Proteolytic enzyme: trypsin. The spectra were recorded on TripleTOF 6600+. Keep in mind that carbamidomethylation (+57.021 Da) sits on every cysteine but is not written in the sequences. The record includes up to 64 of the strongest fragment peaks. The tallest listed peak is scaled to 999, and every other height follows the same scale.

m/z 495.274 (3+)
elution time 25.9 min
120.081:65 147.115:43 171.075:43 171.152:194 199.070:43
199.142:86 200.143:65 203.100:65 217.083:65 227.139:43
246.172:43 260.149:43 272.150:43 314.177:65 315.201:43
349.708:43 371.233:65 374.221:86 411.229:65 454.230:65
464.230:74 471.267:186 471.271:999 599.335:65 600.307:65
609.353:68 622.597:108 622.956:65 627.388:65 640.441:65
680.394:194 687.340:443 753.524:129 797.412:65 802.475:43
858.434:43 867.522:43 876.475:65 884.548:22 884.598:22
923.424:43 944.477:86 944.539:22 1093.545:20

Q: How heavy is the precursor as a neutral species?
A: Take the m/z, subtract 1.00728, multiply what remains by 3, and you get 1482.800 Da.

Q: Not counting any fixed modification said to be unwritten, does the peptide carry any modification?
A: The answer is no.

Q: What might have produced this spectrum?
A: VVDILSAVSEPGAAR
How sure: 0.99
Other contenders: none close

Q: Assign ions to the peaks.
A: 171.152 [a2+]; 199.142 [b2+]; 464.230 [y10-NH3++]; 471.267 [y5+]; 600.307 [y6+]; 609.353 [b6-H2O+]; 680.394 [b7-H2O+]; 687.340 [y7+]; 944.477 [y10+]

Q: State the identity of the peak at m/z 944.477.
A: m/z 944.477 is labelled y10+, which refers to the last 10 residues (SAVSEPGAAR), charge 1+.

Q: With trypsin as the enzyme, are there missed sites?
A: None.

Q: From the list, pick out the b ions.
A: b2.

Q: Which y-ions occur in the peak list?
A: y5, y6, y7 and y10.